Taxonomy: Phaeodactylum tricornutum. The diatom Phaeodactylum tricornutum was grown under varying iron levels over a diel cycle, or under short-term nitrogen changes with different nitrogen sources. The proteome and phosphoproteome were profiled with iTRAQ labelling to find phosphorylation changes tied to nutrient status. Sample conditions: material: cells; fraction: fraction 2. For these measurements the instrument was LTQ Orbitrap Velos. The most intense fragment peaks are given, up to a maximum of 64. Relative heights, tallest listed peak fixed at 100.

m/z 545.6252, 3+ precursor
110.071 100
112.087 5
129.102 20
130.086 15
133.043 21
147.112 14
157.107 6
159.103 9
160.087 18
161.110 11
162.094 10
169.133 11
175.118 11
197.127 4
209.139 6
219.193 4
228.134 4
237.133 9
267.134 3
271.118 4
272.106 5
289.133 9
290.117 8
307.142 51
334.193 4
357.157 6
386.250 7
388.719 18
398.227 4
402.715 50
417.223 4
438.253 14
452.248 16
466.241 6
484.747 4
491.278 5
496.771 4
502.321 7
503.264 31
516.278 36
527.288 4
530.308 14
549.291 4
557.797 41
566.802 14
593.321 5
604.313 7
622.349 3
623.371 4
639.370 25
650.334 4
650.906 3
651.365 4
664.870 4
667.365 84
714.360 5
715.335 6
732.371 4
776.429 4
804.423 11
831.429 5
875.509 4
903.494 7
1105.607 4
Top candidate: (itraq8)-P(ox)WQVLSTQEAR, fairly confident, 85%; or other, doubtful, 15%
PTMs: an iTRAQ 8-plex tag on the N-terminus and oxidation on P1
Formula: C65[13C]7H115N20[15N]O22
Theoretical neutral mass: 1633.8731 Da
Precursor mass error: -11.8 ppm
Precursor neutral mass: 1633.854 Da
Order taken from the database: P1-W2, L5-S6, Q8-A10
Ions assigned: 112.09 (imm. R-NH3), 157.11 (y1-H2O), 175.12 (y1), 402.72 (y7++), 452.25 (y8++), 503.26 (y4), 516.28 (y9++), 604.31 (y5), 804.42 (y7), 903.49 (y8)